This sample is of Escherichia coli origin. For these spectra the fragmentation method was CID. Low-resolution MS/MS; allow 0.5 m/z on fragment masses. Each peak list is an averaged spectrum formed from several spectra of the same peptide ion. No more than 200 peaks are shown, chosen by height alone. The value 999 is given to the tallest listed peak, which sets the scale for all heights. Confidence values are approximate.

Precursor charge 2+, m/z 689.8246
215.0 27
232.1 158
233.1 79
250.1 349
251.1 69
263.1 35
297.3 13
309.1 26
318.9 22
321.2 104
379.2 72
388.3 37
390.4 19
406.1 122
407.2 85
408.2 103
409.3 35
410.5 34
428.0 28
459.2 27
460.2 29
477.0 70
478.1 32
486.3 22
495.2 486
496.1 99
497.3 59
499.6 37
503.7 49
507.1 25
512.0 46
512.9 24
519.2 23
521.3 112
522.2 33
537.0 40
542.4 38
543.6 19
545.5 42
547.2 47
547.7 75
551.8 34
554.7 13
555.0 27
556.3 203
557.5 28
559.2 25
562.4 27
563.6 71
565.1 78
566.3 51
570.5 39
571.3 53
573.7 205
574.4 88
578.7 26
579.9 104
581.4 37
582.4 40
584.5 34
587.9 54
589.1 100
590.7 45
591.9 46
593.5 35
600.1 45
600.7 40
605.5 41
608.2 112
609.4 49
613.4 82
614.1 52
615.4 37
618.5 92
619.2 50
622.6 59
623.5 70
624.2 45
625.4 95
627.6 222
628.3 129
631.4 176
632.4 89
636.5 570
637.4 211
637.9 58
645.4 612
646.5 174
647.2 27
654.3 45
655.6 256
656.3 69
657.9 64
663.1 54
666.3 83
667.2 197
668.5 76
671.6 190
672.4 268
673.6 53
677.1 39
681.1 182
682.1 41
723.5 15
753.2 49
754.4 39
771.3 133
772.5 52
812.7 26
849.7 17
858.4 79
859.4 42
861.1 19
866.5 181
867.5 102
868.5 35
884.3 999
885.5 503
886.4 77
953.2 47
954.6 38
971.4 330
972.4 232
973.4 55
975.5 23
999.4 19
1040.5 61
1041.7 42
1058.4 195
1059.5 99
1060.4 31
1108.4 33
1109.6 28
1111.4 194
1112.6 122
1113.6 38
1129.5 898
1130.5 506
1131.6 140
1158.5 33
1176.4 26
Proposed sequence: IHGVNYSISSAC(cam)A - 99%
Mods: carbamidomethylation on C12; Calculated monoisotopic mass: 1377.6347 Da; Source protein: 3-oxoacyl-[acyl-carrier-protein] synthase 1 (fabB, P0A953); Residues: 152-164; Order taken from the database: I1-N5, Y6-S7
Ions assigned: 250.1 -> y2 | 321.2 -> y3 | 408.2 -> y4 | 495.2 -> y5 | 608.2 -> y6 | 858.4 -> y8 | 521.3 -> b5 | 771.3 -> b7 | 884.3 -> b8 | 971.4 -> b9 | 1058.4 -> b10 | 1129.5 -> b11 | 645.4 -> b12^2 | 232.1 -> y2-H2O | 666.3 -> b6-H2O | 667.2 -> b6-NH3 | 866.5 -> b8-H2O | 1040.5 -> b10-H2O | 379.2 -> a4 | 1111.4 -> b11-H2O or y11-NH3 | 681.1 -> precursor-H2O^2 | 409.3 -> y4 M+1 | 496.1 -> y5 M+1 | 522.2 -> b5 M+1 | 859.4 -> y8 M+1 | 867.5 -> b8-H2O M+1 | 1041.7 -> b10-H2O M+1 | 1059.5 -> b10 M+1 | 1130.5 -> b11 M+1